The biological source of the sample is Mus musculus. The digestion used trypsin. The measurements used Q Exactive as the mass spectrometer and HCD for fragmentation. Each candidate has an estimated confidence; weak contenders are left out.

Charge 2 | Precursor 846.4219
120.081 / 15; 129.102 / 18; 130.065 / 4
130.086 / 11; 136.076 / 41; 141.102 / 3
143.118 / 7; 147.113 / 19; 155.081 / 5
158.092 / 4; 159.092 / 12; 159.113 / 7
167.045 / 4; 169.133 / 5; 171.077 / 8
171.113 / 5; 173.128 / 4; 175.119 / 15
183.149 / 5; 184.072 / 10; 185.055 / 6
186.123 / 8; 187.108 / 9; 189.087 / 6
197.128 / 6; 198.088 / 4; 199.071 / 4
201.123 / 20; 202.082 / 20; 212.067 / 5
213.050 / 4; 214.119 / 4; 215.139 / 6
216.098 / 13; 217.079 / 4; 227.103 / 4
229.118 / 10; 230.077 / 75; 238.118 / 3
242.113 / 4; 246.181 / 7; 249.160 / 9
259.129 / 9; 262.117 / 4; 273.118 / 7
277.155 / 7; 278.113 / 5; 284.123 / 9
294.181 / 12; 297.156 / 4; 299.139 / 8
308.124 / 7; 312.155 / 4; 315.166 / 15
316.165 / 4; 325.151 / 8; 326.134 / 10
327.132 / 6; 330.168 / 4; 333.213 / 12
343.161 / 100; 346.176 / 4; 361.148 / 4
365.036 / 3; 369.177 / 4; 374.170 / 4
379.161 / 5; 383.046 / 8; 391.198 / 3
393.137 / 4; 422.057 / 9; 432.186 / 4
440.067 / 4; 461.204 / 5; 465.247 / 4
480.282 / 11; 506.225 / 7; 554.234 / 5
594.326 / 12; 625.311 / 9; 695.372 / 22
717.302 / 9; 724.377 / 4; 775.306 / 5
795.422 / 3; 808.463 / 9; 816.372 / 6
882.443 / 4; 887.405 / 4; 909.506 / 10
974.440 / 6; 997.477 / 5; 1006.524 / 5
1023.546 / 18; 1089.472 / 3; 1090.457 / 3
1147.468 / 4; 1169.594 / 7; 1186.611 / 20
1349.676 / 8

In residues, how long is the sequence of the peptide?
Residue count: 14.

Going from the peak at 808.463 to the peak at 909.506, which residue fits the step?
The two peaks differ by 101.043; this matches threonine (T), residue mass 101.048.

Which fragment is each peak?
147.113 is y1 +K | 246.181 is y2 +V | 333.213 is y3 +S | 480.282 is y4 +F | 594.326 is y5 +N | 695.372 is y6 +T | 808.463 is y7 +I | 909.506 is y8 +T | 1023.546 is y9 +N | 1186.611 is y10 +Y | 1349.676 is y11 +Y | 230.077 is b2 +ND | 343.161 is b3 +L | 506.225 is b4 +Y | 129.102 is y1-H2O | 130.086 is y1-NH3 | 1006.524 is y9-NH3 | 1169.594 is y10-NH3 | 212.067 is b2-H2O | 213.050 is b2-NH3 | 325.151 is b3-H2O | 326.134 is b3-NH3 | 202.082 is a2 | 315.166 is a3 | 159.113 is SV-CO internal | 187.108 is SV internal | 197.128 is TI-H2O internal | 198.088 is NT-H2O internal | 201.123 is DL-CO internal | 215.139 is TI internal | 216.098 is NT internal | 229.118 is DL internal | 249.160 is LY-CO internal | 262.117 is NF internal | 277.155 is LY internal | 278.113 is YN internal | 299.139 is YY-CO internal | 327.132 is YY internal | 379.161 is YNT internal | 120.081 is immonium F | 136.076 is immonium Y

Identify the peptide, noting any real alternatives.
{"NDLYYNTITNFSVK": 0.99}

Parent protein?
Helicase-like transcription factor (Hltf, Q6PCN7), residues 268 to 281.

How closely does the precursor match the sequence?
Computed m/z 846.4174, giving +5.3 ppm error.